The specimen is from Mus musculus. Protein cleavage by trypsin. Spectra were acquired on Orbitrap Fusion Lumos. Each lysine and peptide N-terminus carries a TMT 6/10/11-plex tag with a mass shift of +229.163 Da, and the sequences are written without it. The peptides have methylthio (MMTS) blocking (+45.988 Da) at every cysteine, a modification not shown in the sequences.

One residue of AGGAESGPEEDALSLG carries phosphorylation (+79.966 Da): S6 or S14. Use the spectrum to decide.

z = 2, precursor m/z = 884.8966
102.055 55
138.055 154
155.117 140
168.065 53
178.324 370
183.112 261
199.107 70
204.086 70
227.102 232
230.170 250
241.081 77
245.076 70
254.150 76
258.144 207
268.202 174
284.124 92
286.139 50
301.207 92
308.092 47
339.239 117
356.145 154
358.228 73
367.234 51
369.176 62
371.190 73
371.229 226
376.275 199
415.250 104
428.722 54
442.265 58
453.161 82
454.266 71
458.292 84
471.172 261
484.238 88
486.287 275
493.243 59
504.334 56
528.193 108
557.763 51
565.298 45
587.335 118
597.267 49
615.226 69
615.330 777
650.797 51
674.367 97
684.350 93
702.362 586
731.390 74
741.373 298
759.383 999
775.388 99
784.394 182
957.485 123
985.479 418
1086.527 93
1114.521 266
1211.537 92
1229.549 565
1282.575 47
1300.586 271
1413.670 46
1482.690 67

The assignment to S14 agrees with b6 at 702.362, b7 at 759.383 and b11 at 1229.549, while the assignment to S6 does not. Answer: S14 (AGGAESGPEEDALS[Phospho]LG).

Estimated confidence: 99%
Fragment assignments: 102.055 is E immonium, 199.107 is int(PE-28), 227.102 is int(PE), 230.170 is whole tag, 245.076 is int(ED), 258.144 is y3-98, 284.124 is int(GPE), 301.207 is b1, 356.145 is int(PEE), 358.228 is b2, 371.229 is y4-98, 415.250 is b3, 442.265 is y5-98, 458.292 is a4, 471.172 is int(PEED), 486.287 is b4, 587.335 is a5, 615.330 is b5, 674.367 is a6, 684.350 is b6-18, 702.362 is b6, 731.390 is a7, 741.373 is b7-18, 759.383 is b7, 957.485 is a9, 985.479 is b9, 1086.527 is a10, 1114.521 is b10, 1211.537 is b11-18, 1229.549 is b11, 1282.575 is b12-18, 1300.586 is b12, 1413.670 is b13, 1482.690 is b14-98